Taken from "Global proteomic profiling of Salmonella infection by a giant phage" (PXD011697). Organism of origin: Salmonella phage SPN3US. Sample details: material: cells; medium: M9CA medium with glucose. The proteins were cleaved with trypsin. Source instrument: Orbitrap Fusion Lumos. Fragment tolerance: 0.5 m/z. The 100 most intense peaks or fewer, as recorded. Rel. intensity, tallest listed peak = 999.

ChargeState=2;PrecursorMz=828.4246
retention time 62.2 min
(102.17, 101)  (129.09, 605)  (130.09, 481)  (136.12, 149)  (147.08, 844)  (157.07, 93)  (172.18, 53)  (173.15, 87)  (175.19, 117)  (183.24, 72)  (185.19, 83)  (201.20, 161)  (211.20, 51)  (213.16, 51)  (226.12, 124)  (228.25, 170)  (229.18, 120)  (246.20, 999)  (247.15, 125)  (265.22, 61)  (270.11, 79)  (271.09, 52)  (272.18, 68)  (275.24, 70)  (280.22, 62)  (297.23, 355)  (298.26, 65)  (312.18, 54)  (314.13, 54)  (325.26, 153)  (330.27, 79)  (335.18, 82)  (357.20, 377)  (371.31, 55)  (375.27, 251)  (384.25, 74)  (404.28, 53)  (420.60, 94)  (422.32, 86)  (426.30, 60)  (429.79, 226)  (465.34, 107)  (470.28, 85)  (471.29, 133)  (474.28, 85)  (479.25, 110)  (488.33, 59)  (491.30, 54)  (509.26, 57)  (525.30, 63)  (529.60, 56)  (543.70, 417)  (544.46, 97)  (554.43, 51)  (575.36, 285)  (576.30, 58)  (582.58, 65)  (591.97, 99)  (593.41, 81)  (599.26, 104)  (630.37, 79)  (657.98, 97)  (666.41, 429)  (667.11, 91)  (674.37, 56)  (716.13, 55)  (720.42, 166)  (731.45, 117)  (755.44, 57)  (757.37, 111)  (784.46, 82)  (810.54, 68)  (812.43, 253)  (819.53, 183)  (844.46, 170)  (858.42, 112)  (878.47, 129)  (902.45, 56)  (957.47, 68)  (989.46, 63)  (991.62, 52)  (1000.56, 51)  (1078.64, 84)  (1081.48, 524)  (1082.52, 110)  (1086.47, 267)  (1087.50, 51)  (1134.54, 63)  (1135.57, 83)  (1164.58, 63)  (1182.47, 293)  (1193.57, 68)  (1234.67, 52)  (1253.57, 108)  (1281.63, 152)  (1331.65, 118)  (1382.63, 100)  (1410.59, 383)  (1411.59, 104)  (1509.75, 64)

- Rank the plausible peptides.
  [Gln->pyro-Glu]-QNVPSFRPGDTVEVK
Estimated probability: 99%
Other contenders: none found

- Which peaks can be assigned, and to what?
  y1-H2O+	129.09
y1+	147.08
b2+	226.12
y2-H2O+	228.25
y2+	246.20
a3+	297.23
b3+	325.26
y3-H2O+	357.20
y3+	375.27
b4-H2O+	404.28
b4+	422.32
y4+	474.28
b5-H2O+	491.30
b5+	509.26
y5+	575.36
y5+ iso1	576.30
b11++	591.97
y12++	666.41
y13++	716.13
a7+	784.46
b7+	812.43
precursor-H2O++	819.53
y8+	844.46
y9+	1000.56
b10+	1081.48
b10+ iso1	1082.52
b11-H2O+	1164.58
b11+	1182.47
y11+	1234.67
b12+	1281.63
y12+	1331.65
b13+	1410.59
b13+ iso1	1411.59
b14+	1509.75

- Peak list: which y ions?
  y1, y2, y3, y4, y5, y8, y9, y11, y12 and y13.